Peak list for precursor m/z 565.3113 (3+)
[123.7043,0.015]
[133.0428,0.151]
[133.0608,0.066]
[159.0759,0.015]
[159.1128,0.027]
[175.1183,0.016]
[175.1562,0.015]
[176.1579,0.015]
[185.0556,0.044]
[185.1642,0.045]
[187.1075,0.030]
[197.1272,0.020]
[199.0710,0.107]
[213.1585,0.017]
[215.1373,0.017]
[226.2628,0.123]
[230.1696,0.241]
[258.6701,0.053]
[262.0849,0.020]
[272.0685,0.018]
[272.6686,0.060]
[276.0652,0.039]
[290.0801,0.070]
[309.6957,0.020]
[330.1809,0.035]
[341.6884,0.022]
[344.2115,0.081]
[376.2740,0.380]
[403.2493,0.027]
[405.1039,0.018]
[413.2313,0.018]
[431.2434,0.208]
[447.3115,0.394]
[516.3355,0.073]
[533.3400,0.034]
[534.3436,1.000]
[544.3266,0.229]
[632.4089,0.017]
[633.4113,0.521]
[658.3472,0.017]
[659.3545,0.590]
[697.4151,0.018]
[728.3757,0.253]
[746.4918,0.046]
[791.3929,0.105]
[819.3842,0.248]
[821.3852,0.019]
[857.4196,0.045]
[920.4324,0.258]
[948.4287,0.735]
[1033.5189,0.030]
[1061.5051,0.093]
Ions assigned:
133.0428 → C(cam) immonium
159.0759 → int SA
159.1128 → int VS-CO
185.1642 → int IV-CO
187.1075 → int VS
213.1585 → int IV
230.1696 → whole tag
258.6701 → y3-H2O 2+
262.0849 → int C(cam)E-CO
272.0685 → int C(cam)E-H2O
276.0652 → int DC(cam)
290.0801 → int C(cam)E
344.2115 → b1
376.2740 → y1
403.2493 → a2
405.1039 → int DC(cam)E
413.2313 → b2-H2O
431.2434 → b2
447.3115 → y2
516.3355 → a3
534.3436 → y3
544.3266 → b3
633.4113 → y4
659.3545 → b4
746.4918 → y5
791.3929 → a5
819.3842 → b5
920.4324 → a6
948.4287 → b6
1033.5189 → a7
1061.5051 → b7
Best candidate: (tmt)-NSLDC(cam)EIVSAK(tmt) (0.99)
Molecular formula: C66[13C]8H126N16[15N]2O24S; Calculated monoisotopic mass: 1692.9122 Da; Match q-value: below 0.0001; From protein: Adenylyl cyclase-associated protein 1 (CAP1, Q01518); Protein positions: 423-433; Protein's organism: Homo sapiens; Observed mass: 1692.912 Da

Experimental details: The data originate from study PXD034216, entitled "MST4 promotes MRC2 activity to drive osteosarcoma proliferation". The sample was taken from Homo sapiens. Recorded for this sample: strain: SaOS-2; material: osteosarcoma cells; tmt mix: MST4 overexpression and empty vector control, three replicates each. The peptides come from proteins digested with trypsin. Tandem mass spectra were obtained on Orbitrap Fusion by means of HCD fragmentation.